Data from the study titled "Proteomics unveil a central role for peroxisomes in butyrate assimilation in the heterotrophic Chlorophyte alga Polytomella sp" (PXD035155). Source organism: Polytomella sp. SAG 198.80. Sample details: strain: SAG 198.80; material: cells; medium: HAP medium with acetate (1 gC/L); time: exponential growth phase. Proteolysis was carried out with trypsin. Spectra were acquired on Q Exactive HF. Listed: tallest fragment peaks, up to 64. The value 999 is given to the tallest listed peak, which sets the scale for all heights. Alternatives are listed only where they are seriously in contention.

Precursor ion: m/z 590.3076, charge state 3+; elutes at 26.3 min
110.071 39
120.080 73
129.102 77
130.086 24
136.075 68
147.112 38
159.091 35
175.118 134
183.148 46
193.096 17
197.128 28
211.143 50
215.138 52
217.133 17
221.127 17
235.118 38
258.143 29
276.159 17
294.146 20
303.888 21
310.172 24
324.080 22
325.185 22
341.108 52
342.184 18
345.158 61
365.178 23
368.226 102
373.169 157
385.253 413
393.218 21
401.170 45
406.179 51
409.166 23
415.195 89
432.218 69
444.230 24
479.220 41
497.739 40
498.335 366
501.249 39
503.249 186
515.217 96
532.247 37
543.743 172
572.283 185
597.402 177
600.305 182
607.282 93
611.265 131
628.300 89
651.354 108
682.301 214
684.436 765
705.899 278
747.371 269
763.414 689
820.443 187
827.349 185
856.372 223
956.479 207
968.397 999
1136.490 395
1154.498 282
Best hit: ENDLNREDVSVIPIR - 0.99
Modifications: none | Formula: C74H125N23O27 | Calculated mass: 1767.9115 Da | Precursor mass error: -6.0 ppm | Explained intensity: 53% | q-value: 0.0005 | Neutral mass: 1767.901 Da | Order not fixed by the main ion series: L4-V9, P13-I14
Matched peaks:
m/z 175.118: y1
m/z 183.148: internal IP-CO
m/z 211.143: internal IP
m/z 341.108: b3-H2O
m/z 368.226: y3-NH3
m/z 385.253: y3
m/z 498.335: y4
m/z 515.217: internal NRED
m/z 597.402: y5
m/z 684.436: y6
m/z 705.899: y12 2+
m/z 763.414: y13 2+
m/z 820.443: y14 2+
m/z 968.397: b8-H2O
m/z 1154.498: b10-H2O